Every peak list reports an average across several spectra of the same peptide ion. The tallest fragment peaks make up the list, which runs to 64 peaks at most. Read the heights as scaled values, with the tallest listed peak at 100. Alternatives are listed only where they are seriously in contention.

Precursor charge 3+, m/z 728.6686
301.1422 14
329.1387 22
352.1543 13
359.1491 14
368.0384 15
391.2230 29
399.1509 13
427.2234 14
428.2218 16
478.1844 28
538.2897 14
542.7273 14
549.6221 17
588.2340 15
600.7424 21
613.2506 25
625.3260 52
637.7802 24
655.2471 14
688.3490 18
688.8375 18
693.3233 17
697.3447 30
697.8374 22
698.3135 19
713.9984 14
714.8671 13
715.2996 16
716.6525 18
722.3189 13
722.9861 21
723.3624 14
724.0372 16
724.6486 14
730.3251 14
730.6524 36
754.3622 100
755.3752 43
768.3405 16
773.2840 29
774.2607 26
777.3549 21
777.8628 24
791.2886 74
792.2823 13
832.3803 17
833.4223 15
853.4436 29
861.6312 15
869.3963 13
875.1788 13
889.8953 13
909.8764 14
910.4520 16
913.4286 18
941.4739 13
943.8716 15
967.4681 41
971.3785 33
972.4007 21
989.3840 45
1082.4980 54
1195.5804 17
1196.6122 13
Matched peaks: {"391.2230": "y3 +PFK", "538.2897": "y4 +F", "625.3260": "y5 +S", "754.3622": "y6 +E", "853.4436": "y7 +V", "427.2234": "y7^2", "910.4520": "y8 +G", "967.4681": "y9 +G", "1082.4980": "y10 +D", "1195.5804": "y11 +I", "697.3447": "y13^2 +PT", "777.3549": "y14^2 +C(cam)", "791.2886": "b8", "989.3840": "b10 +PT", "688.3490": "y13-H2O^2", "688.8375": "y13-NH3^2", "768.3405": "y14-H2O^2", "832.3803": "y15-H2O^2", "889.8953": "y16-H2O^2", "613.2506": "b7-H2O", "773.2840": "b8-H2O", "774.2607": "b8-NH3", "971.3785": "b10-H2O", "722.9861": "precursor-NH3^3", "329.1387": "internal DGGV", "697.8374": "y13^2 13C", "755.3752": "y6 13C", "777.8628": "y14^2 13C", "792.2823": "b8 13C"}
Candidate: GTGTAN(deam)QC(cam)PTIDGGVESFPFK
Assignment confidence: more likely than not, 80%
Close rivals: GTGTANQ(deam)C(cam)PTIDGGVESFPFK [less likely, 20%]

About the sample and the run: The sample was taken from Zea mays. Which fragmentation method? CID.